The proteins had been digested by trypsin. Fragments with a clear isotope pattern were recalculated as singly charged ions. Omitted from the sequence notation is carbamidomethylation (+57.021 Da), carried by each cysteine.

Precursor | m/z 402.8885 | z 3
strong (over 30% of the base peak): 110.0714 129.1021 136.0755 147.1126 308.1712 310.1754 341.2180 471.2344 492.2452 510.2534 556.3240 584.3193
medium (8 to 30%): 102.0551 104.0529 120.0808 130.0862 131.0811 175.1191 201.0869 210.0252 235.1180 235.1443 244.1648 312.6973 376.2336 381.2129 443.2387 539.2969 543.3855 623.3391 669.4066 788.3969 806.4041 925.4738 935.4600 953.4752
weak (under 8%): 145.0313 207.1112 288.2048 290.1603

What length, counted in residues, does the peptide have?
Peptide length = 10 residues.

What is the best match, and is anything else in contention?
GLHYLLEAYK
Confidence: 0.99
Could also be: none

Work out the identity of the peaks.
- imm E, 102.0551
- imm H, 110.0714
- y1-H2O, 129.1021
- y1-NH3, 130.0862
- imm Y, 136.0755
- y1, 147.1126
- internal-EA, 201.0869
- b3-H2O, 290.1603
- b3, 308.1712
- y2, 310.1754
- y3, 381.2129
- a4, 443.2387
- b4, 471.2344
- y4-H2O, 492.2452
- y4, 510.2534
- a5, 556.3240
- b5, 584.3193
- y5, 623.3391

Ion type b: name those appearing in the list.
b3, b4 and b5.

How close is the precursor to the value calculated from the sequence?
theoretical_mz=402.8888; error=-0.7 ppm.